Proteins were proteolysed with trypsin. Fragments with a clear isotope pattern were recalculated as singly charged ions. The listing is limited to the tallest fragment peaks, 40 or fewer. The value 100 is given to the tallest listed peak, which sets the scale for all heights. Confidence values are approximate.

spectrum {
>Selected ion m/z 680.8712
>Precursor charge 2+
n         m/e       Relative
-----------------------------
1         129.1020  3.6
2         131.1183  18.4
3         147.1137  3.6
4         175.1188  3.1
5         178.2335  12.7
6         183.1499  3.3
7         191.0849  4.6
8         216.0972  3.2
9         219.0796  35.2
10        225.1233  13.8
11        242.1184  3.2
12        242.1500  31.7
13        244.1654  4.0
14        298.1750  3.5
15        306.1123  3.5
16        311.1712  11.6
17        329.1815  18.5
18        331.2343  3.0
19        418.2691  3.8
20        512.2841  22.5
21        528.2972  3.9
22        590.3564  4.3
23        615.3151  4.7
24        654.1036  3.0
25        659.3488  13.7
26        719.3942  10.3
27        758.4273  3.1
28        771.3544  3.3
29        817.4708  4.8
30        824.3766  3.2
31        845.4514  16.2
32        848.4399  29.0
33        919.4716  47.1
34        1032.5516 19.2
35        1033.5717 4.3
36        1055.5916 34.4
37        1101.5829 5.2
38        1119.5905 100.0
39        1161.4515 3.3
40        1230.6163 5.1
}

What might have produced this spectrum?
IQSLAEETASALK
Confidence: very high, 99%

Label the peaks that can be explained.
129.1020: y1-H2O
147.1137: y1
216.0972: int(QS)
225.1233: b2-NH3
242.1500: b2
311.1712: b3-H2O
329.1815: b3
331.2343: y3
418.2691: y4
590.3564: y6
615.3151: y12-H2O^2
719.3942: y7
848.4399: y8
919.4716: y9
1032.5516: y10
1101.5829: y11-H2O
1119.5905: y11
1230.6163: y12-NH3

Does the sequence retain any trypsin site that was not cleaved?
No missed cleavages.

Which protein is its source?
Exocyst complex component 8 (LOC113502834, A0A7E5WI46, Trichoplusia ni), residues 40 to 52.

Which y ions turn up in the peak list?
y1, y3, y4, y6, y7, y8, y9, y10 and y11.

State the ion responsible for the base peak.
Assignment for m/z 1119.5905: y11, i.e. the last 11 residues (SLAEETASALK), charge 1+.